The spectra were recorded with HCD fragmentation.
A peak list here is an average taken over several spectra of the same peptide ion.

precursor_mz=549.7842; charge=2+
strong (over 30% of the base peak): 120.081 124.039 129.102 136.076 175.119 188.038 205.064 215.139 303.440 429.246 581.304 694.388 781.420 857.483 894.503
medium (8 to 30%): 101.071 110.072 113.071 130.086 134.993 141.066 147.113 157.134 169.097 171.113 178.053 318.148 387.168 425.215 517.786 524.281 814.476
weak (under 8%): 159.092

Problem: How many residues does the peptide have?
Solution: 10 amino acid residues.

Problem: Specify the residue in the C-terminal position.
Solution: Arginine [R].

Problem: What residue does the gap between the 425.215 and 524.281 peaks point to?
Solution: The difference is 99.066, which corresponds to valine (V), residue mass 99.068.

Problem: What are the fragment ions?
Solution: 175.119 -> y1, 425.215 -> y3, 524.281 -> y4, 581.304 -> y5, 694.388 -> y6, 781.420 -> y7, 894.503 -> y8, 205.064 -> b2, 318.148 -> b3, 141.066 -> b2-CH4SO, 387.168 -> b4-H2O, 517.786 -> parent-CH4SO(2+), 171.113 -> internal LG, 136.076 -> imm. Y

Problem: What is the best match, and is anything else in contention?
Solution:
#1 GM(+15.99)LSLGVSYR 99%

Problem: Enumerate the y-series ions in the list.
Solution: y1, y3, y4, y5, y6, y7 and y8.